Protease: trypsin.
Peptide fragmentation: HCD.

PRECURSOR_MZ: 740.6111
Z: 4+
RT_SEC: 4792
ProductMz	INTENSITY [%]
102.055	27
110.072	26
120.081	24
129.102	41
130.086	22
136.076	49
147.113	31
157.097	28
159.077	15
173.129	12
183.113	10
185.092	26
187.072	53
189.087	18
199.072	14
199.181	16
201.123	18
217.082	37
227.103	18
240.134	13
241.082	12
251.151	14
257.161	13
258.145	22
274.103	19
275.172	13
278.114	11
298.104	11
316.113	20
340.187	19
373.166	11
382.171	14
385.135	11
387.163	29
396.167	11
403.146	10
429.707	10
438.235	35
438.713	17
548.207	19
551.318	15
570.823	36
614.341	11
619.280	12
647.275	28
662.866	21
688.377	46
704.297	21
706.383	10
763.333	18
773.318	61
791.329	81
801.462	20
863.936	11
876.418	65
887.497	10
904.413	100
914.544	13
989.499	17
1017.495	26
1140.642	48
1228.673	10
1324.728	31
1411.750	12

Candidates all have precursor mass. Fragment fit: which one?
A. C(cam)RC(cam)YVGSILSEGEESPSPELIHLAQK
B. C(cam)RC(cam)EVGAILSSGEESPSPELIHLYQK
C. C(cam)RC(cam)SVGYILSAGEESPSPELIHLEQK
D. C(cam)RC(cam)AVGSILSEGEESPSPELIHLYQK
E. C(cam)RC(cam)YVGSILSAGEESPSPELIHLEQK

It is D, C(cam)RC(cam)AVGSILSEGEESPSPELIHLYQK. Number of matched b and y ions: 2 for A, 15 for B, 2 for C, 22 for D and 2 for E.

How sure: 0.99
Ions assigned: 102.055: imm. E, 110.072: imm. H, 129.102: y1-H2O, 130.086: y1-NH3, 136.076: imm. Y, 147.113: y1, 157.097: VG internal, 159.077: EG-CO internal, 173.129: SI-CO internal, 183.113: SI-H2O internal, 185.092: SP internal, 187.072: EG internal, 189.087: SE-CO internal, 199.072: SE-H2O internal, 201.123: SI internal, 217.082: SE internal, 227.103: PE internal, 251.151: IH internal, 257.161: y2-H2O, 258.145: y2-NH3, 274.103: SEG internal, 275.172: y2, 298.104: EGE-H2O internal, 316.113: EGE internal, 340.187: PEL internal, 387.163: b7-H2O(2+), 396.167: b7(2+), 403.146: SEGE internal, 438.235: y3, 548.207: b4, 551.318: y4, 570.823: y9(2+), 614.341: y10(2+), 619.280: a5, 647.275: b5, 662.866: y11(2+), 688.377: y5, 704.297: b6, 706.383: y12(2+), 763.333: a7, 773.318: b7-H2O, 791.329: b7, 801.462: y6, 863.936: y15(2+), 876.418: a8, 904.413: b8, 914.544: y7, 989.499: a9, 1017.495: b9, 1140.642: y9, 1324.728: y11, 1411.750: y12